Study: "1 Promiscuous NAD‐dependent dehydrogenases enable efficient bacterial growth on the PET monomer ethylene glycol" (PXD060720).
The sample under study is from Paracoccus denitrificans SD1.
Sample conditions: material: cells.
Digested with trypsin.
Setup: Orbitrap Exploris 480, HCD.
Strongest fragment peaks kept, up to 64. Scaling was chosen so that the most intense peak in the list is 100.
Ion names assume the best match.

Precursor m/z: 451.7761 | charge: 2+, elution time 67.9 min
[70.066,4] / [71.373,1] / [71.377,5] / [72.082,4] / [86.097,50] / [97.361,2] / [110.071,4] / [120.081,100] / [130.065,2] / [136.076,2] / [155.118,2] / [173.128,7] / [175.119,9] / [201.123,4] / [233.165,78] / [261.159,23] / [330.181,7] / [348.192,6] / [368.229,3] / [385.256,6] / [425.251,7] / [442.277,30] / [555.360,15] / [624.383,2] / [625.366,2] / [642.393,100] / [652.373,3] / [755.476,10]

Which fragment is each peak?
120.081 → imm F
642.393 → y6
233.165 → a2
86.097 → imm L/I
442.277 → y4
261.159 → b2
555.360 → y5
755.476 → y7
175.119 → y1
330.181 → b3-H2O
173.128 → LS-CO internal
425.251 → y4-NH3
348.192 → b3
385.256 → y3
201.123 → LS internal
70.066 → imm P
368.229 → y3-NH3
624.383 → y6-H2O
625.366 → y6-NH3

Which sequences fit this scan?
FLSLGPLR, very high

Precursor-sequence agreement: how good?
The calculated m/z equals 451.7765; accordingly, the error equals -1.0 ppm.